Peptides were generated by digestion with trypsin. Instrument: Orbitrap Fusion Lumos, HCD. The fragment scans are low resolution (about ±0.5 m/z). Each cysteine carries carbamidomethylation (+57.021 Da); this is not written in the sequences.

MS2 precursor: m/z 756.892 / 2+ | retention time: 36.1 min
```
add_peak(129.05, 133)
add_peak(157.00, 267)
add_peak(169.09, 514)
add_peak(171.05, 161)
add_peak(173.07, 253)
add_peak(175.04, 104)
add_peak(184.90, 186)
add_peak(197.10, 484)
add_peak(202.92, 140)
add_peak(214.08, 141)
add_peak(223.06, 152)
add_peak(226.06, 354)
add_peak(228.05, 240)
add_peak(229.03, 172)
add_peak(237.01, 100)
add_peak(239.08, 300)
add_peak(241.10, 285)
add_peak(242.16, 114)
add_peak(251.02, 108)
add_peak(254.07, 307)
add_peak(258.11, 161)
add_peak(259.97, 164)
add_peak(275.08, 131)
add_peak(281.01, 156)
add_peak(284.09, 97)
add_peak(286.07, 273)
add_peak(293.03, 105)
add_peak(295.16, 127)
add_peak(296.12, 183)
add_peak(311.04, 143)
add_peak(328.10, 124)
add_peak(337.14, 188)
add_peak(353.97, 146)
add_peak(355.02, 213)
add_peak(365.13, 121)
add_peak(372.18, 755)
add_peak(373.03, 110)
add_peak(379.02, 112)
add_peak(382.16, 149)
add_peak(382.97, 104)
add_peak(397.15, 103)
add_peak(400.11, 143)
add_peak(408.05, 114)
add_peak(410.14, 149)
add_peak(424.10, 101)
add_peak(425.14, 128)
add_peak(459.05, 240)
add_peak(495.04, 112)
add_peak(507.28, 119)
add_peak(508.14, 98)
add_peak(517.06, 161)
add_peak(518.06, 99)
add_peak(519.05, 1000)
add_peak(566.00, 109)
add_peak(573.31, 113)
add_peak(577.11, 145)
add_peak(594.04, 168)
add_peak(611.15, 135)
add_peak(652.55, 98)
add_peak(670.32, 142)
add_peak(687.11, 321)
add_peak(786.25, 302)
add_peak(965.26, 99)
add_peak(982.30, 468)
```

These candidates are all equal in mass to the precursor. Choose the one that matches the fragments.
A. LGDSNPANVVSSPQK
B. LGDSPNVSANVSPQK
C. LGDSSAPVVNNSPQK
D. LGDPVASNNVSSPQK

The answer is LGDSSAPVVNNSPQK, option C.

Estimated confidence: confident, 99%
Fragment annotation: 171.05 is b_2, 258.11 is a_3 or y_2-NH3, 275.08 is y_2, 286.07 is b_3, 353.97 is y_3-H2O, 355.02 is b_4-H2O or y_3-NH3, 372.18 is y_3, 459.05 is y_4, 573.31 is y_5, 687.11 is y_6, 786.25 is y_7, 982.30 is y_9